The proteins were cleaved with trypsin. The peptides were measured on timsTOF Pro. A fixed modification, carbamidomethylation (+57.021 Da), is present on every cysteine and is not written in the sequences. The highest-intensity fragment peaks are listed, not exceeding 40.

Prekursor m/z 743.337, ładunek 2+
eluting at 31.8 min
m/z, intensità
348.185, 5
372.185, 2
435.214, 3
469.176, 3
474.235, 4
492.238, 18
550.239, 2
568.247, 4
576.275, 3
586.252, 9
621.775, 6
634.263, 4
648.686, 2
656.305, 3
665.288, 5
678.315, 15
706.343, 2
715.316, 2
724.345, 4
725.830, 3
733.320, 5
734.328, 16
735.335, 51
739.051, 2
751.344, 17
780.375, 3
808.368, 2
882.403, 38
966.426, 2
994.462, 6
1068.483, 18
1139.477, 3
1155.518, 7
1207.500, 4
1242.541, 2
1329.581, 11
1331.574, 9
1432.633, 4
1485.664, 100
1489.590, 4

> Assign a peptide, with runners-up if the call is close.
* GVSSSWFGWGSGGSK [99%]

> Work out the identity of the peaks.
  1485.664 precursor
  735.335 y8
  882.403 y9
  1068.483 y10
  492.238 y6
  751.344 b7
  734.328 precursor-H2O(2+)
  678.315 y7
  1329.581 y13
  586.252 b6-H2O
  1155.518 y11
  621.775 y12(2+)
  733.320 b7-H2O
  348.185 y4
  665.288 y13(2+)
  435.214 y5
  1242.541 y12

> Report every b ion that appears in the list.
b7.